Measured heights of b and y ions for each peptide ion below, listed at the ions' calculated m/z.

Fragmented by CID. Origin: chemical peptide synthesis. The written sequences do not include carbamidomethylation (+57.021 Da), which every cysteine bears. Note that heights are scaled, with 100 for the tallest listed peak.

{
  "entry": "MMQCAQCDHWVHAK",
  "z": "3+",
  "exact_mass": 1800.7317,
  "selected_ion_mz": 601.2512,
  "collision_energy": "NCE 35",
  "mass": [218.150, 263.088, 355.209, 389.211, 391.147, 446.725, 454.277, 526.740, 551.177, 581.698, 590.769, 622.215, 626.288, 640.357, 706.303, 770.333, 777.415, 792.802, 828.320, 835.853, 892.442, 910.304, 1025.331, 1052.473, 1251.569, 1447.537],
  "int": [1, 10, 2, 3, 6, 1, 2, 12, 3, 4, 6, 2, 15, 1, 56, 100, 2, 3, 6, 43, 1, 1, 1, 1, 1, 1],
  "assignment": ["y2", "b2", "y3", "y6^2", "b3", "y7^2", "y4", "y8^2", "b4", "b9^2", "y9^2", "b5", "y10^2", "y5", "y11^2", "y12^2", "y6", "b12^2", "b13^2", "y13^2", "y7", "b7", "b8", "y8", "y10", "b11"]
}

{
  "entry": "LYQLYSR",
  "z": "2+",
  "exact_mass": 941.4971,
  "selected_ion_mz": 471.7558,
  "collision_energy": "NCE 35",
  "mass": [175.119, 262.151, 277.155, 333.682, 405.213, 415.214, 425.214, 518.297, 538.298, 666.357, 681.361, 768.393, 829.420],
  "int": [2, 12, 35, 12, 28, 3, 26, 13, 40, 100, 6, 3, 6],
  "assignment": ["y1", "y2", "b2", "y5^2", "b3", "y6^2", "y3", "b4", "y4", "y5", "b5", "b6", "y6"]
}

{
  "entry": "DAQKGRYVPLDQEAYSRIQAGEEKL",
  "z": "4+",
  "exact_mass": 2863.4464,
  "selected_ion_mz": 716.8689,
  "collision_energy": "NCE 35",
  "mass": [219.454, 222.116, 260.197, 273.808, 288.155, 315.130, 328.677, 339.182, 377.544, 389.239, 410.209, 415.219, 431.898, 443.225, 444.245, 455.577, 459.743, 498.591, 500.920, 508.270, 518.282, 522.296, 524.599, 541.278, 564.812, 565.812, 575.304, 579.620, 617.315, 622.325, 646.341, 647.344, 649.665, 656.347, 682.862, 686.354, 697.692, 737.043, 747.383, 750.876, 774.399, 783.065, 786.394, 789.076, 811.413, 819.411, 850.782, 867.926, 868.926, 869.093, 887.483, 893.468, 911.791, 917.147, 918.479, 925.468, 973.995, 989.492, 1015.532, 1023.529, 1043.584, 1046.035, 1110.064, 1128.616, 1130.616, 1145.582, 1174.093, 1183.111, 1211.622, 1238.614, 1243.643, 1275.669, 1293.680, 1303.136, 1339.698, 1364.717, 1371.702, 1493.759, 1500.744, 1571.781, 1736.845],
  "int": [1, 2, 3, 1, 1, 2, 2, 1, 1, 7, 2, 1, 1, 1, 2, 1, 17, 1, 1, 5, 1, 2, 1, 1, 12, 8, 4, 1, 2, 20, 5, 14, 36, 2, 32, 13, 4, 3, 17, 18, 2, 9, 11, 3, 33, 3, 24, 5, 27, 27, 4, 10, 11, 3, 43, 10, 100, 6, 1, 2, 1, 9, 12, 3, 2, 7, 3, 1, 1, 6, 3, 1, 1, 3, 1, 1, 1, 1, 1, 1, 1],
  "assignment": ["b6^3", "b4^2", "y2", "b7^3", "y5^2", "b3", "b6^2", "b9^3", "y10^3", "y3", "b7^2", "b11^3", "y11^3", "b4", "y8^2", "y12^3", "b8^2", "y13^3", "b13^3", "b9^2", "y4", "y9^2", "b14^3", "y14^3", "b10^2", "y10^2", "y5", "y15^3", "y16^3", "b11^2", "y6", "y11^2", "y17^3", "b6", "y12^2", "b12^2", "b18^3", "y19^3", "y13^2", "b13^2", "y7", "b21^3", "b14^2", "y20^3", "y14^2", "b7", "y22^3", "b15^2", "y15^2", "b23^3", "y8", "y23^3", "b24^3", "y24^3", "b8", "y16^2", "y17^2", "b17^2", "b9", "y18^2", "y9", "b18^2", "b19^2", "b10", "y10", "b20^2", "b21^2", "y20^2", "y21^2", "b22^2", "b11", "y22^2", "y11", "b23^2", "y23^2", "y12", "b12", "y13", "b13", "b14", "y15"]
}